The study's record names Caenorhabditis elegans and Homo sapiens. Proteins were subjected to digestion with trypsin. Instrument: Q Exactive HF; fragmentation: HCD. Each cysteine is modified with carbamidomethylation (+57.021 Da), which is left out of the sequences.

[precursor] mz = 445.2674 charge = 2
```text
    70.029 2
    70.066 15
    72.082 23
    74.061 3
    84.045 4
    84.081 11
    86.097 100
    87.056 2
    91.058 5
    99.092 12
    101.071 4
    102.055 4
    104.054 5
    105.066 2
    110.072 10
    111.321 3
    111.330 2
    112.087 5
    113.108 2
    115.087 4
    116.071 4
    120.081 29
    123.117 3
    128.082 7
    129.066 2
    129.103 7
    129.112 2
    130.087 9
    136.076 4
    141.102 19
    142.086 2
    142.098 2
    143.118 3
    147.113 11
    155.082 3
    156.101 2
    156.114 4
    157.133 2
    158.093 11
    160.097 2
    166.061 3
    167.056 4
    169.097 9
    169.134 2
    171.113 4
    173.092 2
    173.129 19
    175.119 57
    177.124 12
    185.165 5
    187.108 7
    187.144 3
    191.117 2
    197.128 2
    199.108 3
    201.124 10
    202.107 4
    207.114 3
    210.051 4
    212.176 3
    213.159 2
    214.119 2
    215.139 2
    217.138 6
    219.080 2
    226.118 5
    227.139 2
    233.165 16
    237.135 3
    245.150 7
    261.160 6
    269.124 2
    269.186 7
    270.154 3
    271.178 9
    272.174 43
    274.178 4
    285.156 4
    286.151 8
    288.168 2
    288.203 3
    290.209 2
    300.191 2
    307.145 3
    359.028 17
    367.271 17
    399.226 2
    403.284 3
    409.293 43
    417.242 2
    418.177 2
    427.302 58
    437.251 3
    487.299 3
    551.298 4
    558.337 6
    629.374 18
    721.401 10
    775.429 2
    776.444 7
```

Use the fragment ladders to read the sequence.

From precursor m/z 445.2674 and charge 2+, the neutral mass comes to 888.520 Da.

Take water plus a proton (19.018) as the start and read the y series from the C-terminus:
y1 175.119: +156.101 = R
y? 487.299: +312.180 = a gap that this step does not resolve
y? 558.337: +71.038 = A
y? 629.374: +71.037 = A
y? 776.444: +147.070 = F
The gap from the last y ion to the whole peptide (MH+) is 113.08, which corresponds to L/I

Putting the steps together: LFAA{312.180}R. This is not a full sequence. Any L could be I.

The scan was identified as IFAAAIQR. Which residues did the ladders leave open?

AIQ weighs 312.180, for the gap of 312.180.
The peptide's calculated mass is 888.518 Da.

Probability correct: 0.98
Ions assigned: y1 (175.12), y4 (487.30), y5 (558.34), y6 (629.37), y7 (776.44), b2 (261.16), y1-NH3 (158.09), y2-NH3 (286.15), a2 (233.17), int. AAA (214.12), imm Q-NH3 (84.05), imm L/I (86.10), imm Q (101.07), imm R-NH3 (112.09), imm F (120.08), imm R (129.11)